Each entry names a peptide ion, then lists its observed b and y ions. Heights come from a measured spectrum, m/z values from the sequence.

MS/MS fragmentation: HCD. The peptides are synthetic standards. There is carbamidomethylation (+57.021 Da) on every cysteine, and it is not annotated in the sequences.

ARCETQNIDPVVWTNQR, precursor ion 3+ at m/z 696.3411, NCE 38
(175.119 12) "y1";
(303.178 6) "y2";
(309.637 1) "b5^2";
(352.677 1) "y5^2";
(373.666 2) "b6^2";
(388.176 3) "b3";
(417.220 11) "y3";
(430.688 9) "b7^2";
(487.230 6) "b8^2";
(500.272 4) "y8^2";
(517.219 19) "b4";
(518.268 33) "y4";
(618.266 16) "b5";
(704.347 77) "y5";
(746.325 31) "b6";
(803.416 78) "y6";
(860.368 61) "b7";
(902.484 19) "y7";
(973.452 8) "b8";
(999.537 100) "y8";
(1088.479 62) "b9";
(1114.564 19) "y9";
(1284.600 4) "b11";
(1383.669 1) "b12"

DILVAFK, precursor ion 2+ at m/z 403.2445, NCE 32
(147.113 36) "y1";
(229.118 37) "b2";
(289.189 1) "y5^2";
(294.181 64) "y2";
(342.202 5) "b3";
(365.218 68) "y3";
(464.287 46) "y4";
(577.371 100) "y5"

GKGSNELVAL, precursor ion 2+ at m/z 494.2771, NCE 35
(132.102 100) "y1";
(186.124 11) "b2";
(203.139 81) "y2";
(287.135 5) "b6^2";
(330.177 5) "b4";
(343.677 4) "b7^2";
(444.220 8) "b5";
(573.263 58) "b6";
(686.347 63) "b7";
(745.409 2) "y7";
(785.415 40) "b8";
(856.452 17) "b9"

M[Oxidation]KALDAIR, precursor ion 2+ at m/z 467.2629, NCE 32
(175.119 21) "y1";
(276.138 17) "b2";
(288.203 2) "y2";
(294.179 1) "y5^2";
(347.175 13) "b3";
(359.240 25) "y3";
(393.745 8) "y7^2";
(460.259 2) "b4";
(474.267 21) "y4";
(575.286 2) "b5";
(587.351 53) "y5";
(646.323 2) "b6";
(658.388 100) "y6";
(759.407 1) "b7";
(786.483 11) "y7"

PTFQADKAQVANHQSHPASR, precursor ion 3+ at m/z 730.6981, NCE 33
(175.119 18) "y1";
(199.108 46) "b2";
(262.151 8) "y2";
(333.188 4) "y3";
(346.176 14) "b3";
(391.699 3) "y7^2";
(430.241 100) "y4";
(460.228 34) "y8^2";
(474.235 28) "b4";
(494.248 2) "b9^2";
(517.250 17) "y9^2";
(545.272 16) "b5";
(552.768 19) "y10^2";
(567.300 37) "y5";
(602.302 14) "y11^2";
(636.323 3) "b12^2";
(654.332 90) "y6";
(660.299 22) "b6";
(701.850 34) "y13^2";
(704.852 13) "b13^2";
(765.898 54) "y14^2";
(768.881 19) "b14^2";
(782.390 75) "y7";
(788.394 9) "b7";
(812.397 9) "b15^2";
(823.411 56) "y15^2";
(858.930 98) "y16^2";
(859.431 79) "b8";
(880.927 9) "b16^2";
(919.449 34) "y8";
(922.959 50) "y17^2";
(987.489 14) "b9";
(996.493 73) "y18^2";
(1033.492 29) "y9";
(1047.017 28) "y19^2";
(1086.558 10) "b10";
(1104.529 34) "y10";
(1157.595 4) "b11";
(1203.598 13) "y11";
(1271.638 7) "b12";
(1331.656 7) "y12";
(1402.693 6) "y13"

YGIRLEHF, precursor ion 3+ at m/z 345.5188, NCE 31
(166.086 93) "y1";
(303.145 69) "y2";
(351.190 9) "y5^2";
(407.732 14) "y6^2";
(432.188 8) "y3";
(436.243 100) "y7^2";
(490.277 9) "b4";
(545.272 8) "y4";
(701.373 13) "y5";
(732.404 9) "b6"

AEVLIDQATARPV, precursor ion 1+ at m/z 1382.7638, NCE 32
(201.087 5) "b2";
(215.139 6) "y2";
(300.155 16) "b3";
(371.240 3) "y3";
(413.239 19) "b4";
(442.277 6) "y4";
(526.324 6) "b5";
(543.325 3) "y5";
(614.362 4) "y6";
(641.350 5) "b6";
(742.421 100) "y7";
(769.409 3) "b7";
(840.446 9) "b8";
(857.448 4) "y8";
(1083.616 3) "y10";
(1168.632 22) "b11";
(1182.684 15) "y11"

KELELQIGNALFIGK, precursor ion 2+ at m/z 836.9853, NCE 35
(147.113 48) "y1";
(204.134 100) "y2";
(258.145 46) "b2";
(317.218 50) "y3";
(456.263 4) "b8^2";
(464.287 40) "y4";
(500.271 13) "b4";
(513.285 9) "b9^2";
(548.803 45) "b10^2";
(577.371 15) "y5";
(605.346 3) "b11^2";
(613.356 20) "b5";
(648.408 9) "y6";
(741.414 21) "b6";
(762.451 3) "y7";
(819.472 42) "y8";
(854.498 15) "b7";
(911.520 3) "b8";
(932.556 33) "y9";
(1025.563 15) "b9";
(1060.615 14) "y10";
(1096.600 37) "b10";
(1173.699 12) "y11";
(1209.684 19) "b11";
(1415.826 5) "y13"

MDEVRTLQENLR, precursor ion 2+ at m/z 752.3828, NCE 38
(175.119 100) "y1";
(247.075 34) "b2";
(288.203 5) "y2";
(376.117 34) "b3";
(402.246 25) "y3";
(531.289 5) "y4";
(564.828 48) "y9^2";
(629.349 55) "y10^2";
(631.287 10) "b5";
(659.347 18) "y5";
(772.431 9) "y6";
(845.419 7) "b7";
(873.479 55) "y7";
(1102.520 18) "b9";
(1216.563 8) "b10"

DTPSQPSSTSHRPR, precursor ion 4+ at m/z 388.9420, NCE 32
(175.119 27) "y1";
(217.082 33) "b2";
(272.172 28) "y2";
(377.209 18) "y6^2";
(420.725 71) "y7^2";
(446.229 14) "y12^3";
(464.241 72) "y8^2";
(512.768 100) "y9^2";
(620.313 38) "y11^2"

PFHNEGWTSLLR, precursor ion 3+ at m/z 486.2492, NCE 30
(175.119 14) "y1";
(201.147 1) "y3^2";
(244.663 3) "y4^2";
(245.128 3) "b2";
(248.619 6) "b4^2";
(288.203 18) "y2";
(295.187 8) "y5^2";
(313.140 10) "b5^2";
(341.651 14) "b6^2";
(382.187 11) "b3";
(401.287 27) "y3";
(434.690 17) "b7^2";
(485.214 5) "b8^2";
(488.319 91) "y4";
(496.230 7) "b4";
(589.367 100) "y5";
(625.273 7) "b5";
(680.344 3) "y11^2";
(682.294 32) "b6";
(775.446 10) "y6";
(832.468 11) "y7";
(868.374 10) "b7";
(961.510 2) "y8";
(969.421 1) "b8";
(1075.553 1) "y9"

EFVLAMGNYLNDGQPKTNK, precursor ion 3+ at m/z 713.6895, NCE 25
(147.113 22) "y1";
(261.156 14) "y2";
(277.118 60) "b2";
(376.187 22) "b3";
(489.271 12) "b4";
(557.796 10) "y10^2";
(587.351 31) "y5";
(696.349 28) "y12^2";
(724.860 57) "y13^2";
(772.431 12) "y7";
(790.380 79) "y14^2";
(825.899 100) "y15^2";
(882.441 69) "y16^2";
(931.975 20) "y17^2";
(939.956 19) "b17^2";
(1001.501 19) "y9"